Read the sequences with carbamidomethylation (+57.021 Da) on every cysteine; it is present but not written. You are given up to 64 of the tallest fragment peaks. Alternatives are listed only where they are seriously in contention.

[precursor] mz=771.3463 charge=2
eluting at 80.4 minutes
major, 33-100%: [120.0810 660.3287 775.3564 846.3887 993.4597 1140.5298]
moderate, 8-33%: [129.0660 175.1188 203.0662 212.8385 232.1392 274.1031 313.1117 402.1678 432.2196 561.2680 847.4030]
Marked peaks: y9 = 993.4597, Imm-F = 120.0810, y8 = 846.3887, y10 = 1140.5298, y6 = 660.3287, y7 = 775.3564, b2 = 129.0660, y2 = 232.1392, internal ASD = 274.1031, y4 = 432.2196, y1 = 175.1188, internal SD = 203.0662, y5 = 561.2680, b4-18 = 313.1117
Best match: GASDAFFADVEAEGR, 99%
Theoretical neutral mass: 1540.6794 Da
Mass error: -0.9 ppm

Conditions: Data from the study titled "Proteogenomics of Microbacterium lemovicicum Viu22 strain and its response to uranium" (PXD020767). The sample is from Microbacterium sp. LEw-1055. Protease used: trypsin. Measurements were performed with Q Exactive HF as the instrument.